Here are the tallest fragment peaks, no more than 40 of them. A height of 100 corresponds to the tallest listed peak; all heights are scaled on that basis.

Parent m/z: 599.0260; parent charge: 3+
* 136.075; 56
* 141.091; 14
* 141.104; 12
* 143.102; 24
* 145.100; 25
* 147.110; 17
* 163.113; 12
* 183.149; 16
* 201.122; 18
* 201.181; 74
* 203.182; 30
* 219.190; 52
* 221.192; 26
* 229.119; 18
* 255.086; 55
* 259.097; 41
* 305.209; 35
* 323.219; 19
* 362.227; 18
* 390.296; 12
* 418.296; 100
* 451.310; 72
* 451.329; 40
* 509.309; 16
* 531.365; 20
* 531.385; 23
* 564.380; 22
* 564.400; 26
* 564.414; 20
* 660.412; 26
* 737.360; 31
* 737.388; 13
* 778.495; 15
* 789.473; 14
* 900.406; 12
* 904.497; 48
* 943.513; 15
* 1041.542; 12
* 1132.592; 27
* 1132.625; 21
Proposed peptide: (+304.21)-LLEEDLDVLK(+304.21) (almost certain, 99%)
PTMs: an iTRAQ 8-plex tag on the N-terminus and an iTRAQ 8-plex tag on K10; Theoretical neutral mass: 1794.0600 Da; Cleavages seen: 9 of 9; Observed mass: 1794.056 Da; Order taken from the database: none
Ion assignments: a1 390.296; b1 418.296; y1 451.310; b2 531.385; y2 564.400; b3 660.412; y4 778.495; b4 789.473; b5 904.497; b7 1132.592

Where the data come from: The specimen is from Arachis hypogaea. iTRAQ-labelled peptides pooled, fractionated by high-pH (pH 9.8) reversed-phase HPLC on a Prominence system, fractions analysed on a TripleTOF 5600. Sample conditions: run type: fraction series; material: shell; extract: high-pH reversed-phase peptide fraction; itraq channels: mixed treatment conditions. Proteolysis: trypsin. The instrument was TripleTOF 5600.